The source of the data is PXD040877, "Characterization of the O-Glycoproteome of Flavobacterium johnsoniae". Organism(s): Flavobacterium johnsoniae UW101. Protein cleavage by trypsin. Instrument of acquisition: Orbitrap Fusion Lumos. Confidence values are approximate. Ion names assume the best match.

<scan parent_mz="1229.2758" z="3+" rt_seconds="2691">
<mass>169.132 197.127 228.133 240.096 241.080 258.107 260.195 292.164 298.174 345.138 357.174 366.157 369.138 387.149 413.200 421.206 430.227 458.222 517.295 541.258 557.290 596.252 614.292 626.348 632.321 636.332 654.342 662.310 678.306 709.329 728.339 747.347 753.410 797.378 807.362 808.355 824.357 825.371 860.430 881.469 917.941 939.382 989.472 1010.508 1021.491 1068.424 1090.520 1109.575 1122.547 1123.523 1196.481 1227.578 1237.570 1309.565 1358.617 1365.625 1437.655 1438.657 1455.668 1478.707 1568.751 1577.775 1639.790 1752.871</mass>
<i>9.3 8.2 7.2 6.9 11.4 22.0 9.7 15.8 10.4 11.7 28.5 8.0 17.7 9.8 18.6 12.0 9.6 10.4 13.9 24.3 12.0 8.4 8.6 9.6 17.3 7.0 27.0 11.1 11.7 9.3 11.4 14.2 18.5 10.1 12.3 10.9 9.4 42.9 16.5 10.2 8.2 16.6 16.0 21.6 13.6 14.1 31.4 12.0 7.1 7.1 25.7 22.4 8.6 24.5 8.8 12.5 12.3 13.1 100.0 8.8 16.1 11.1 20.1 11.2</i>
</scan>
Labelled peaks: 260.195 -> y2, 517.295 -> y4, 632.321 -> y5, 747.347 -> y6, 860.430 -> y7, 989.472 -> y8, 1090.520 -> y9, 1227.578 -> y10, 614.292 -> y10^2+, 1358.617 -> y11, 1455.668 -> y12, 728.339 -> y12^2+, 1568.751 -> y13, 1639.790 -> y14, 1752.871 -> y15, 292.164 -> b2, 421.206 -> b3, 678.306 -> b5, 825.371 -> b6, 1021.491 -> b8, 1122.547 -> b9, 1237.570 -> b10, 1365.625 -> b11, 1478.707 -> b12, 1577.775 -> b13, 917.941 -> b15^2+, 1437.655 -> y12-H2O, 807.362 -> b6-H2O, 797.378 -> a6, 169.132 -> int. PV-CO, 197.127 -> int. PV, 228.133 -> int. VQ, 240.096 -> int. EQ-H2O, 258.107 -> int. EQ, 298.174 -> int. PVT, 345.138 -> int. TDQ, 357.174 -> int. DQL, 366.157 -> int. PMH, 369.138 -> int. EEQ-H2O, 387.149 -> int. EEQ, 413.200 -> int. PVTD, 458.222 -> int. TDQL, 541.258 -> int. PVTDQ, 654.342 -> int. PVTDQL, 709.329 -> int. PMHTEL, 1438.657 -> y12-H2O 13C
Rank 1: YKEEQFPVTDQLVQEVIALPMHTELDDEQIK
How sure: 99%
Mods: none; Chemical formula: C164H257N39O55S; Precursor error: -4.8 ppm; Share of listed intensity explained: 76%; Bonds covered: 24 of 30; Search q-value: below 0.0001; Taxon: Flavobacterium johnsoniae; Order not shown by the fragments: Y1-K2, E4-Q5, P7-V8, Q14-E15, E28-Q29, I30-K31